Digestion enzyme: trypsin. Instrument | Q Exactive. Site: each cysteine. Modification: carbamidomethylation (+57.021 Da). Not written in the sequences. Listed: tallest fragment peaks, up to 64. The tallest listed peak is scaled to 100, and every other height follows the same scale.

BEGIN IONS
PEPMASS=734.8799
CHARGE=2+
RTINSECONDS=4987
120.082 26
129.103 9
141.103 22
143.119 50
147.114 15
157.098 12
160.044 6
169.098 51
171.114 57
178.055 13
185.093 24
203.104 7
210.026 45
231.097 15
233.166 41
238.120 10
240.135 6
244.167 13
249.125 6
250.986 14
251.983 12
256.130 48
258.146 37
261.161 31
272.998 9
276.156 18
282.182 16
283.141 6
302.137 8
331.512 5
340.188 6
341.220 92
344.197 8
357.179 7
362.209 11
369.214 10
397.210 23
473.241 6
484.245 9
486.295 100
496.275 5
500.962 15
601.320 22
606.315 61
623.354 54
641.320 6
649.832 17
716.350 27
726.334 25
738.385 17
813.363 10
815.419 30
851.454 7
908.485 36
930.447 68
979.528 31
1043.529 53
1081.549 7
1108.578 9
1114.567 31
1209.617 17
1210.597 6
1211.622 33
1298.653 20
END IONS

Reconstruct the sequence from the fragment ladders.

A precursor at m/z 734.8799 with charge 2+ means a neutral mass of 1467.745 Da.

Here is the y series, read from the C-terminus and starting from water plus a proton (19.018):
y1 147.114: +128.096 = K
y2 276.156: +129.042 = E
y4 486.295: +210.139 = maybe L/I + P; order not shown
y5 601.320: +115.025 = D
y6 716.350: +115.030 = D
y7 815.419: +99.069 = V
y8 930.447: +115.028 = D
y9 1043.529: +113.082 = L/I
y10 1114.567: +71.038 = A
y11 1211.622: +97.055 = P
y12 1298.653: +87.031 = S
From the last y ion up to MH+: 170.10 = maybe A + V, or G + L/I; order not shown

From the N-terminus, the b series, with one proton (1.007) as its origin:
b2 171.114: +170.107 = maybe A + V, or G + L/I; order not shown
b3 258.146: +87.032 = S

Combined: {170.107}SPALDVDD{210.139}EK. These steps give only the mass of each gap. Mass does not tell L from I, so L stands for either.

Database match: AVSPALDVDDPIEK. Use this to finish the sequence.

170.107 Da is AV, whose residues add up to 170.106.
210.139 Da is PI, whose residues add up to 210.137.
The peptide's calculated mass is 1467.746 Da.

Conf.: 0.99
Peak labels: 147.114 -> y1; 276.156 -> y2; 486.295 -> y4; 601.320 -> y5; 716.350 -> y6; 815.419 -> y7; 930.447 -> y8; 1043.529 -> y9; 1114.567 -> y10; 1211.622 -> y11; 606.315 -> y11^2+; 1298.653 -> y12; 649.832 -> y12^2+; 171.114 -> b2; 258.146 -> b3; 129.103 -> y1-18; 641.320 -> y12-17^2+; 240.135 -> b3-18; 143.119 -> a2; 141.103 -> int(PA-28); 157.098 -> int(SP-28); 169.098 -> int(PA); 185.093 -> int(SP); 238.120 -> int(SPA-18); 256.130 -> int(SPA); 282.182 -> int(PAL); 340.188 -> int(PIE); 369.214 -> int(SPAL); 397.210 -> int(PALD)
Further peaks fit a co-eluting peptide: LFTEAGLDPANPPK/2 at m/z 735.39, with 244.167 -> y2; 261.161 -> b2; 341.220 -> y3; 362.209 -> b3; 623.354 -> y6; 738.385 -> y7; 908.485 -> y9; 979.528 -> y10; 1209.617 -> y12